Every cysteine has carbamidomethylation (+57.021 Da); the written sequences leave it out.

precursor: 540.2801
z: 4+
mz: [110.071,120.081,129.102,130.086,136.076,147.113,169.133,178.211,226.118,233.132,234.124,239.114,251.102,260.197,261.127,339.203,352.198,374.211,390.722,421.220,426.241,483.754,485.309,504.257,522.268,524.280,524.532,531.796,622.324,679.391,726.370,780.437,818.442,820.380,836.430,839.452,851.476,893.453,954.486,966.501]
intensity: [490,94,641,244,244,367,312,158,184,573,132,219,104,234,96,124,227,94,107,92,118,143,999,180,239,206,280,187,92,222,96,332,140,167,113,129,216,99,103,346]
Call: M[Oxidation]IINGQKDYLDATGHPQLK
Certainty: firm, 99%
Modified residues: oxidation on M1; Formula: C94H152N26O30S; Calculated monoisotopic mass: 2157.0888 Da; Precursor mass error: +1.1 ppm; Bond coverage: 9 of 18; Order taken from the database: M1-I2, N4-L10, G14-H15, P16-Q17
Assigned peaks: 110.071 is Imm-H, 129.102 is y1-18, 130.086 is y1-17, 136.076 is Imm-Y, 147.113 is y1, 226.118 is int PQ, 233.132 is a2, 260.197 is y2, 261.127 is b2, 339.203 is int PQL, 374.211 is b3, 390.722 is y7^2, 426.241 is y8^2, 483.754 is y9^2, 485.309 is y4, 524.280 is parent-64^4, 524.532 is parent-64^4 isotope, 679.391 is y6, 780.437 is y7, 851.476 is y8, 966.501 is y9

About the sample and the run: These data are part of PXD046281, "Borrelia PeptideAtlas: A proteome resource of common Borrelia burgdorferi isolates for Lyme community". Organism: Borreliella burgdorferi. The sample: run type: fraction series; strain: B31-5A4; extract: total proteome, high pH reversed-phase fractionation; fraction: fraction 3.